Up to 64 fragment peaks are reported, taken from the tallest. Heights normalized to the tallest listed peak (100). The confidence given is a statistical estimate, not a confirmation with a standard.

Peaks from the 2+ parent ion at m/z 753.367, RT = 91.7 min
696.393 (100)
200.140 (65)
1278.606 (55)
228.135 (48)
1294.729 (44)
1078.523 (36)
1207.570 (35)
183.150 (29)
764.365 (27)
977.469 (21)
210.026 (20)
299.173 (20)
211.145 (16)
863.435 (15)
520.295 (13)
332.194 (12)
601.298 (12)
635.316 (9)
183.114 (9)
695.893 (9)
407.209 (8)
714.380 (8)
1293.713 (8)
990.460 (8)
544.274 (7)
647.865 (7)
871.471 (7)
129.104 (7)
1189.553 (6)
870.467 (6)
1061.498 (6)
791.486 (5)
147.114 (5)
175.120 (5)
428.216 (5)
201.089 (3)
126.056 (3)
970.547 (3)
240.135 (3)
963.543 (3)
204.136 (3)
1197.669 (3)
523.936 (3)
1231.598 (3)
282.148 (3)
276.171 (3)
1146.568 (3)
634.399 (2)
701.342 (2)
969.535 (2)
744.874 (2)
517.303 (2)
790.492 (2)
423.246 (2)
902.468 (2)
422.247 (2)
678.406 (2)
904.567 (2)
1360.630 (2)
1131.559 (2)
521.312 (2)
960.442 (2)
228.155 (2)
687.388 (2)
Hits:
1) NLAETNVEDIMTR (99%)
Chemical formula: C61H104N18O24S
Calculated mass: 1504.7192 Da
Explained intensity: 50%
Neutral mass: 1504.719 Da
Residues whose order the peaks leave open: N1-L2
What each peak is: y1 at 175.12, a2 at 200.14, int(AE) at 201.09, b2 at 228.14, y2 at 276.17, b3-NH3 at 282.15, b3 at 299.17, y3 at 407.21, b4 at 428.22, y4 at 520.30, y5 at 635.32, y6 at 764.37, y7 at 863.44, y8-NH3 at 960.44, y8 at 977.47, y9-NH3 at 1061.50, y9 at 1078.52, y10-H2O at 1189.55, y10 at 1207.57, y11 at 1278.61

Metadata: Cleaved with trypsin. Which instrument? Q Exactive.